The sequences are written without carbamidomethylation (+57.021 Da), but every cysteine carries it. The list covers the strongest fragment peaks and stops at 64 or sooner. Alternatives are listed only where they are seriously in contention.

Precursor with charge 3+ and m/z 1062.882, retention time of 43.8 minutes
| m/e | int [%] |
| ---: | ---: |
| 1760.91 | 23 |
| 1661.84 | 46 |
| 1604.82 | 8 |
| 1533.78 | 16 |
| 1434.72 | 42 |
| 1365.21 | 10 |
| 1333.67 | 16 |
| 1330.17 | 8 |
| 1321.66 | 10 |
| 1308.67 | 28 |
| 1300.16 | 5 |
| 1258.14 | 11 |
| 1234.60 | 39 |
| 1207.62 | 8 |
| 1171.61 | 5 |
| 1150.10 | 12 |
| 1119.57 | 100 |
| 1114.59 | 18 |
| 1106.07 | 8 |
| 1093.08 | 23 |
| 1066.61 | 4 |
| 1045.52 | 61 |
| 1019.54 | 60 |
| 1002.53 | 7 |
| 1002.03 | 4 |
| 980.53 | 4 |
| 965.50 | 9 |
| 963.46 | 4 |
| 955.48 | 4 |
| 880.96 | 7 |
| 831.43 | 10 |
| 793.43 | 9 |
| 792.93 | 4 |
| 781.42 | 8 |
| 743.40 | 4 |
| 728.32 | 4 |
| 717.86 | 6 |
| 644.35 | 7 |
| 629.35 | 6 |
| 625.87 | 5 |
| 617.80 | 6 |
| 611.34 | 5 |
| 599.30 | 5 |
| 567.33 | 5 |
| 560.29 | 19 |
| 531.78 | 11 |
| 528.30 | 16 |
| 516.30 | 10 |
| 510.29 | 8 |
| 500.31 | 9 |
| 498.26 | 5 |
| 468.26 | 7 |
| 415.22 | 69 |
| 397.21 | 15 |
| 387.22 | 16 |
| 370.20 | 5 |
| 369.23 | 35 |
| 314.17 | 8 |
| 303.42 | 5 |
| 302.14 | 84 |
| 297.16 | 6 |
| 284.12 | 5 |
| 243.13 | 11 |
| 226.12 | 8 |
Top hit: TAELITTDNPQAK(+43.01)VGAVTVDGPPSHQFPPR
Match probability: 90%
Modified residues: carbamylation on K13 | Monoisotopic mass: 3185.6105 Da | Backbone bonds with an ion: 20 of 29 | Protein match: Plastocyanin-like domain-containing protein (NITINOP_0723, A0A0S4KVS0) | Organism: Candidatus Nitrospira | Residues whose order the peaks leave open: T1-E3, T7-D8, P10-Q11, A12-K13, P23-S24, Q26-F27, P28-R30
Interpreted peaks:
mz,ion
369.23,y3 +PPR
644.35,y5 +QF
781.42,y6 +H
965.50,y8 +PS
531.78,y9^2 +P
1119.57,y10 +G
560.29,y10^2
1234.60,y11 +D
617.80,y11^2
1333.67,y12 +V
1434.72,y13 +T
717.86,y13^2
1533.78,y14 +V
1604.82,y15 +A
1661.84,y16 +G
831.43,y16^2
1760.91,y17 +V
880.96,y17^2
1002.03,y19^2 +AK(+43.01)
1114.59,y21^2 +PQ
1171.61,y22^2 +N
1330.17,y25^2 +TTD
302.14,b3 +TAE
415.22,b4 +L
528.30,b5 +I
629.35,b6 +T
314.17,y5-NH3^2
1045.52,y9-NH3
1106.07,y21-NH3^2
1321.66,y25-NH3^2
284.12,b3-H2O
397.21,b4-H2O
510.29,b5-H2O
611.34,b6-H2O
387.22,a4
500.31,a5
226.12,int PQ
243.13,int EL
297.16,int PQA
468.26,int PQAK(+43.01)
567.33,int PQAK(+43.01)V
1002.53,y19^2 iso1

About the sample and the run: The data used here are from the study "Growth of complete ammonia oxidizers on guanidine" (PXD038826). The sample was prepared from Candidatus Nitrospira inopinata. Enzyme: trypsin. The fragmentation method was HCD, and the measurements were made on Q Exactive HF.